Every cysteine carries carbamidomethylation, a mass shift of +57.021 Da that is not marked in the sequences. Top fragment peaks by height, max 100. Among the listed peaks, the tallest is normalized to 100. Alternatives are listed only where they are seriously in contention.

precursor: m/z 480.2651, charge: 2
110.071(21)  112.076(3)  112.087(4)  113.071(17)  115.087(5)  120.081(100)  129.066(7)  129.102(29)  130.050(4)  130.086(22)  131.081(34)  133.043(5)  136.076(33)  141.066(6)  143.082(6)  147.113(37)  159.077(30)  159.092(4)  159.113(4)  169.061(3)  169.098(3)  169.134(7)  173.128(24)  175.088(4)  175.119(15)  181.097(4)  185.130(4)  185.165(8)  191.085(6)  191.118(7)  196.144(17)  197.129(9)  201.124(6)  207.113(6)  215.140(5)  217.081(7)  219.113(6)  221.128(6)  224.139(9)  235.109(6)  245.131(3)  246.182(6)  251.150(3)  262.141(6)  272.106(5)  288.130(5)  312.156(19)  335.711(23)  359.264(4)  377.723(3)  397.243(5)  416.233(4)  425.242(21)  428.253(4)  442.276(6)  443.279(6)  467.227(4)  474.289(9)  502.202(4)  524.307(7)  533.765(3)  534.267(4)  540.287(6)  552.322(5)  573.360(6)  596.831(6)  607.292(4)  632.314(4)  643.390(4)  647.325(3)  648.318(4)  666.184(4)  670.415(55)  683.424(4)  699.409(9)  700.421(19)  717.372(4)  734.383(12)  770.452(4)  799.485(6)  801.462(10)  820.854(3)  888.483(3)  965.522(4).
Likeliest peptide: ASMPVDIVK, confident
Modified residues: none
Molecular formula: C42H74N10O13S
Monoisotopic mass: 958.5158 Da
Precursor mass error: -0.1 ppm
Intensity explained: 38%
Bonds covered: 8 of 8
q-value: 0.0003
Source protein: Mitochondrial 2-oxoglutarate/malate carrier protein (Slc25a11, Q9CR62)
Organism: Mus musculus
Observed mass: 958.516 Da
Cleavage: one end was not made by the enzyme
Fragment ions:
y1: 147.113
y2: 246.182
y3: 359.264
y4: 474.289
y5: 573.360
y6: 670.415
y6 2+: 335.711
y7: 801.462
y8: 888.483
b2: 159.077
y1-H2O: 129.102
y1-NH3: 130.086
b2-H2O: 141.066
b3-H2O: 272.106
a2: 131.081
int PVD: 312.156
int PVDI: 425.242
int PVDIV: 524.307

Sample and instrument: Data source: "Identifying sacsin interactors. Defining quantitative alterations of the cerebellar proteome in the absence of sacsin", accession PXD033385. The study's record names Homo sapiens and Mus musculus. Sample conditions: strain: C57BL/6; material: cerebellum; genotype: Sacs knockout; extract: whole tissue lysate (8 M urea); method: Orbitrap Exploris 480. Digest: trypsin. Spectra were acquired by HCD fragmentation.